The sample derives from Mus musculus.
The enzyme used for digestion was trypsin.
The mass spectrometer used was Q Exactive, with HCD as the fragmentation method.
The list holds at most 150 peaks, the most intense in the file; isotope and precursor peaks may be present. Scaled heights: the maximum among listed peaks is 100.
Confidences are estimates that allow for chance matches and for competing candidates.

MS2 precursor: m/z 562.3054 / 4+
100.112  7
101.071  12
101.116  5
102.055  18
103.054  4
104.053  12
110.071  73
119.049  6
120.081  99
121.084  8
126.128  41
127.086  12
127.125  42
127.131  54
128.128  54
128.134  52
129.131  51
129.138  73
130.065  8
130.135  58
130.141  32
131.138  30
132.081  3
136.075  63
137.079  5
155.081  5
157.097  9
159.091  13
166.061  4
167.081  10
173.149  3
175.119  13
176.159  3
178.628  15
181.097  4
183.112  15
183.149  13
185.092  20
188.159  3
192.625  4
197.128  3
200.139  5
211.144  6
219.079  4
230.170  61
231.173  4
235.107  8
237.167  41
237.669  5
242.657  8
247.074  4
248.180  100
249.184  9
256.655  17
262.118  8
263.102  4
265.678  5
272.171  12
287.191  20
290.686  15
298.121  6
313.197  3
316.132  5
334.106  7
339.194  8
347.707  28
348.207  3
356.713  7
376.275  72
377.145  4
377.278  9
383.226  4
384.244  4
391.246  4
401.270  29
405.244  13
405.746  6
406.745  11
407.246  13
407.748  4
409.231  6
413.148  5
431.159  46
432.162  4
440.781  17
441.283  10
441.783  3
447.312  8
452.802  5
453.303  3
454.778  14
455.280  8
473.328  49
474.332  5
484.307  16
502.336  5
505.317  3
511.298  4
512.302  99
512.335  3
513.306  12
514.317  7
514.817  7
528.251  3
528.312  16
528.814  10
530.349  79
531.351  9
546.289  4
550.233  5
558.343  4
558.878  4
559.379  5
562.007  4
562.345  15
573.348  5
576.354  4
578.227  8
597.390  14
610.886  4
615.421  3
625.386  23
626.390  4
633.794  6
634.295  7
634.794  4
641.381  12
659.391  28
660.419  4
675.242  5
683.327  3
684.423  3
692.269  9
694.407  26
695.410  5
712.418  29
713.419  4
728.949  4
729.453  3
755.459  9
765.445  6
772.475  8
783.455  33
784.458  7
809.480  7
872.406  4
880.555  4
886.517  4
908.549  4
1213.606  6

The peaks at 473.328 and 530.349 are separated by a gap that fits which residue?
Gap of 57.021 observed, consistent with residue mass 57.021 for glycine (G).

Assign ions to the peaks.
m/z 120.081: imm(F)
m/z 512.302: b3
m/z 530.349: y3
m/z 129.138: tag reporter
m/z 376.275: y1
m/z 230.170: cleaved tag
m/z 130.135: tag reporter
m/z 127.131: tag reporter
m/z 128.128: tag reporter
m/z 128.134: tag reporter
m/z 129.131: tag reporter
m/z 473.328: y2
m/z 431.159: internal PSMD
m/z 127.125: tag reporter
m/z 237.167: y2++
m/z 126.128: tag reporter
m/z 783.455: b6
m/z 130.141: tag reporter
m/z 131.138: tag reporter
m/z 712.418: b5
m/z 659.391: y4
m/z 694.407: b5-H2O
m/z 625.386: b4
m/z 287.191: b1
m/z 185.092: internal PS
m/z 102.055: imm(E)
m/z 484.307: a3
m/z 597.390: a4
m/z 127.086: internal GP-CO
m/z 104.053: imm(M)
m/z 101.071: imm(Q)
m/z 513.306: b3 isotope
m/z 641.381: y4-H2O
m/z 167.081: internal PS-H2O
m/z 755.459: a6
m/z 157.097: internal PS-CO
m/z 377.278: y1 isotope
m/z 531.351: y3 isotope
m/z 692.269: internal PSMDFN
m/z 235.107: internal DF-CO
m/z 121.084: imm(F) isotope
m/z 262.118: internal FN
m/z 578.227: internal PSMDF
m/z 772.475: y5
m/z 784.458: b6 isotope
m/z 334.106: internal SMD
m/z 298.121: internal PSM-H2O
m/z 765.445: b6-H2O
m/z 1213.606: b10
m/z 265.678: y3++
m/z 695.410: b5-H2O isotope
m/z 155.081: internal GP
m/z 474.332: y2 isotope
m/z 316.132: internal PSM
m/z 237.669: y2++ isotope
m/z 377.145: internal DFN
m/z 886.517: y6
m/z 231.173: cleaved tag isotope
m/z 626.390: b4 isotope
m/z 263.102: internal DF
m/z 247.074: internal MD
m/z 713.419: b5 isotope
m/z 219.079: internal SM
m/z 384.244: b2
m/z 432.162: internal PSMD isotope
m/z 512.335: y3-H2O
m/z 684.423: a5

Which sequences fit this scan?
(+229.16)-GPQISAPSMDFNLEGPK(+229.16) (probable)

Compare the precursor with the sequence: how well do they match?
theoretical_mz=562.3027; error=+4.7 ppm.

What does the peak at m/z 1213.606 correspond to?
The ion at m/z 1213.606 is b10, corresponding to the first 10 residues (GPQISAPSMD), charge 1+.

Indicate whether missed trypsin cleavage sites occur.
Missed sites: 0.

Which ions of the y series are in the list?
y1, y2, y3, y4, y5 and y6.